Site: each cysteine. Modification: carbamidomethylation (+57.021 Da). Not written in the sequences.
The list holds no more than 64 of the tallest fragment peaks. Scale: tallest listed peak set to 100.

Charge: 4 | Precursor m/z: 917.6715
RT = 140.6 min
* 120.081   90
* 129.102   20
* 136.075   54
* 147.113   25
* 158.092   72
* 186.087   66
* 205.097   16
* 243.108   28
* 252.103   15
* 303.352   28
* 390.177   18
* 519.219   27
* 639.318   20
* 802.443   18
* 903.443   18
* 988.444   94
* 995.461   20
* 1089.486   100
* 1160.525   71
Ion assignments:
y1+ 147.113
y5+ 639.318
y8+ 988.444
y9+ 1089.486
y10+ 1160.525
b2+ 186.087
b3+ 243.108
b4+ 390.177
b5+ 519.219
y1-H2O+ 129.102
a2+ 158.092
internal-GF 205.097
immonium F 120.081
immonium Y 136.075
Potential peptides:
1. NAGFEPGIVAM[Oxidation]KVEEADENTGFNAATGEYVDMFK - 0.90
Mass error: +2.0 ppm
Explained intensity: 88%
Cleavages seen: 9 of 33
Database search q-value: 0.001
From protein: Chaperonin GroEL (groEL, B9L698)
Residues: 457-490

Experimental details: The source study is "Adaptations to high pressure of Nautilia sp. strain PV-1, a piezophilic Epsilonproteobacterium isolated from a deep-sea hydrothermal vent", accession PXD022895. The analysed material came from Nautilia sp. PV-1. Sample details: strain: PV-1; material: cells; genome: NZ_CP026530. Digestion was done with trypsin. Acquisition was done on Q Exactive HF.